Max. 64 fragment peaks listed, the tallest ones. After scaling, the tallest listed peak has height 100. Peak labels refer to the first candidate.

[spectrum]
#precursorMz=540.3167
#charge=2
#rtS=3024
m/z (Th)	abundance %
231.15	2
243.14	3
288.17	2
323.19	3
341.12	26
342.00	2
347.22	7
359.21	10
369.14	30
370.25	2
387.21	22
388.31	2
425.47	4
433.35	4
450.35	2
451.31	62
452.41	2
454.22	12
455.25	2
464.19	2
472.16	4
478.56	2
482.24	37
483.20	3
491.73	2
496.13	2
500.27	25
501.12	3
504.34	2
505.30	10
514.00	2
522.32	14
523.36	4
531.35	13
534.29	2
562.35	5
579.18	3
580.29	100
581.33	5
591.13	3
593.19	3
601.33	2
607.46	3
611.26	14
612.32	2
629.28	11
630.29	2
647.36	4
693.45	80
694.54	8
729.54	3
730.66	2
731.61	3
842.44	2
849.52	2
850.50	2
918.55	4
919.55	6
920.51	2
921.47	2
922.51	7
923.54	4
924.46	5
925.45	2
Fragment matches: 451.31 = y1, 580.29 = y2, 693.45 = y3, 849.52 = y5, 387.21 = b4, 500.27 = b5, 629.28 = b6, 433.35 = y1-H2O, 562.35 = y2-H2O, 369.14 = b4-H2O, 482.24 = b5-H2O, 611.26 = b6-H2O, 359.21 = a4, 531.35 = p-H2O²⁺, 370.25 = b4-H2O iso1, 388.31 = b4 iso1, 452.41 = y1 iso1, 483.20 = b5-H2O iso1, 501.12 = b5 iso1, 581.33 = y2 iso1, 612.32 = b6-H2O iso1, 630.29 = b6 iso1, 694.54 = y3 iso1
Peptide: ETGVIEK[TMTpro] (0.98)
Chemical formula: C41[13C]7H83N9[15N]2O16 | Precursor error: -0.6 ppm | Matched intensity: 73% | Bond coverage: 4 of 6 | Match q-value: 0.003 | Taxon: Homo sapiens | Neutral mass: 1078.619 Da | Residues whose order the peaks leave open: E1-T2, G3-V4

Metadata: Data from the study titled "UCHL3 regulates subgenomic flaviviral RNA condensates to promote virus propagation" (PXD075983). Sample organism: Homo sapiens. The study asks which host proteins associate with Zika virus subgenomic flaviviral RNA (sfRNA) during infection. HEK293 cells expressing a BoxB-tagged sfRNA or a control RNA motif together with the BASU biotin ligase were infected with Zika virus or mock-infected, and biotinylated proteins were captured on streptavidin and quantified by isobaric-labelled LC-MS/MS. Recorded for this sample: strain: HEK293; material: streptavidin pulldown of cell lysate; extract: biotinylated proteins (BASU proximity labelling, streptavidin enrichment); mixed conditions: ZIKV sfRNA-BoxB or control RNA motif, Zika virus or mock infection. The proteins had been digested by trypsin. Acquired on Q Exactive HF with CID. Expect fragment mass errors of up to 0.5 m/z.